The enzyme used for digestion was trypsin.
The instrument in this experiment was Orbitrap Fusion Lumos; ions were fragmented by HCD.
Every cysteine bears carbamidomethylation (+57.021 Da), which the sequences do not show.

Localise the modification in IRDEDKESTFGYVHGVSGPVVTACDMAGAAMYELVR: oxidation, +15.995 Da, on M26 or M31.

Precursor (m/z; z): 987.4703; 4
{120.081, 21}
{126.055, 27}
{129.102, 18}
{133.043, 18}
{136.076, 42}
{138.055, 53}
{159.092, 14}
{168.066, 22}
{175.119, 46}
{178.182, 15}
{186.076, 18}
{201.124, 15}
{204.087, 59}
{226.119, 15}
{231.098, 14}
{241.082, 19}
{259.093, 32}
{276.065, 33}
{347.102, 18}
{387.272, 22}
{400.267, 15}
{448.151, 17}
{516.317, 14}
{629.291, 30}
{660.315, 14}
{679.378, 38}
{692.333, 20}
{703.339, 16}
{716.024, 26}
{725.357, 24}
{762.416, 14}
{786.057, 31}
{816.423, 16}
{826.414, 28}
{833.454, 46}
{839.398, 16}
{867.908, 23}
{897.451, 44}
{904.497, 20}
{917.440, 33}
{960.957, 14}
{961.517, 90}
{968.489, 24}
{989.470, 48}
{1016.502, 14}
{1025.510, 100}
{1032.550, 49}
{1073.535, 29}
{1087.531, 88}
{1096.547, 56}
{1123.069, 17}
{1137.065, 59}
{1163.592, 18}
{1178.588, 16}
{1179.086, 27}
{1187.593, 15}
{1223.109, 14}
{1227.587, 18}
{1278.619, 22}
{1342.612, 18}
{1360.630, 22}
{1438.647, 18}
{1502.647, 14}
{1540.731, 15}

M31, not M26, is consistent with y7+ at 897.451, y9+ at 1025.510 and y10+ at 1096.547. The modification is assigned to M31: IRDEDKESTFGYVHGVSGPVVTACDMAGAAM(ox)YELVR.

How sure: almost certain, 99%
Peak assignments:
| m/z | ion |
|---|---|
| 1025.510 | y9+ |
| 961.517 | y9-CH4SO+ |
| 1087.531 | b20++ |
| 1137.065 | b21++ |
| 1096.547 | y10+ |
| 1032.550 | y10-CH4SO+ |
| 989.470 | b18++ |
| 175.119 | y1+ |
| 833.454 | y7-CH4SO+ |
| 897.451 | y7+ |
| 136.076 | Y immonium |
| 679.378 | y5+ |
| 276.065 | CD internal |
| 917.440 | b16++ |
| 629.291 | b5+ |
| 826.414 | y6+ |
| 1179.086 | b22-NH3++ |
| 725.357 | b20+++ |
| 968.489 | y8+ |
| 867.908 | b15++ |
| 1360.630 | b25++ |
| 1278.619 | y12-CH4SO+ |
| 387.272 | y3+ |
| 120.081 | F immonium |
| 692.333 | b19+++ |
| 1438.647 | y13-CH4SO+ |
| 1163.592 | y11-CH4SO+ |
| 347.102 | ACD internal |
| 1342.612 | y12+ |
| 1227.587 | y11+ |
| 133.043 | C(cam) immonium |
| 448.151 | TACD internal |
| 839.398 | b14++ |
| 1178.588 | b22-H2O++ |
| 201.124 | VT internal |
| 1540.731 | b13+ |
| 1187.593 | b22++ |
| 516.317 | y4+ |
| 1223.109 | b23++ |
| 762.416 | y6-CH4SO+ |
| 1502.647 | y13+ |
| 960.957 | b17++ |